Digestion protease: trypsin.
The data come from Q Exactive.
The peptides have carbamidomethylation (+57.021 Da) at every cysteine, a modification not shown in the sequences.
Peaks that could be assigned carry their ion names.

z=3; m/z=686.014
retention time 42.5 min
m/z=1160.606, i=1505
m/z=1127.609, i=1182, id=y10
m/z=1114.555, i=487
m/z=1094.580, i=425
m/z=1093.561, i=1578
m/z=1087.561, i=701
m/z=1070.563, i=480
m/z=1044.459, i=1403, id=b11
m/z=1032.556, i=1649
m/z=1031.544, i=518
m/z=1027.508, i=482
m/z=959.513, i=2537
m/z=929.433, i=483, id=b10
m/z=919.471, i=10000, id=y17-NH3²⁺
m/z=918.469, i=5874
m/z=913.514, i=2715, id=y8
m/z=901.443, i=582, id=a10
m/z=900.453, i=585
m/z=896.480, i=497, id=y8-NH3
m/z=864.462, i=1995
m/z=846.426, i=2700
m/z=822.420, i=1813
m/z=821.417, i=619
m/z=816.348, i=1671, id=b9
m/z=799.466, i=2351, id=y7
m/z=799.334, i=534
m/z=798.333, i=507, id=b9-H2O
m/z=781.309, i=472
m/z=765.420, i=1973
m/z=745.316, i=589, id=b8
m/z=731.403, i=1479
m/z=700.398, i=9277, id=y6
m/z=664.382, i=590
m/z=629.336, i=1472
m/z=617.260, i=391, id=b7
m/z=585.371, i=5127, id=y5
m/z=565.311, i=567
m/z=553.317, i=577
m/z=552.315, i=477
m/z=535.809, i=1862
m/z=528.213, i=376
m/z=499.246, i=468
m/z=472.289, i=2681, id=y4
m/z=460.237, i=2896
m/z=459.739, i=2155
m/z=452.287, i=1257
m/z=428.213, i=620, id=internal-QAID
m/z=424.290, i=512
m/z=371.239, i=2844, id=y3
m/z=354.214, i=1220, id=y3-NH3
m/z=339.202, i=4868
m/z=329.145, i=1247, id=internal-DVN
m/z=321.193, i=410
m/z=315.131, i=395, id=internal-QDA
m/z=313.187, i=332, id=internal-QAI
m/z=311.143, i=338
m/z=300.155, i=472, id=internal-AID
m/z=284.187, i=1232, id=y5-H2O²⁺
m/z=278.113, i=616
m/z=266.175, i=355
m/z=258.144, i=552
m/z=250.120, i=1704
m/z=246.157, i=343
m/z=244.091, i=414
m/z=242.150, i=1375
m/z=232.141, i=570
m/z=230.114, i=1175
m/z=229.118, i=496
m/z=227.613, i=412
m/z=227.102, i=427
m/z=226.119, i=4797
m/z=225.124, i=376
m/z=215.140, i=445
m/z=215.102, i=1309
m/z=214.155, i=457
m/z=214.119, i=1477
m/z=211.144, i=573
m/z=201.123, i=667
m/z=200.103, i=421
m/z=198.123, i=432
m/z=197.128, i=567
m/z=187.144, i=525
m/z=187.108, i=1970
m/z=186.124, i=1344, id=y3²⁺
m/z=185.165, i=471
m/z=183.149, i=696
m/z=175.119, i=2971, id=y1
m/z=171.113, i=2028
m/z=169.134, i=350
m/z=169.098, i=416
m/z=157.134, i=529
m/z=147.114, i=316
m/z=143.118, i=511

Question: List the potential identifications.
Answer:
* GSGTQDAQAIDVNVDLTPVR (almost certain)
Likely co-fragmented peptide: IPQLPPGDYTLR (2+), giving 211.14 b2; 339.20 b3; 452.29 b4; 552.32 y4; 821.42 y7; 918.47 y8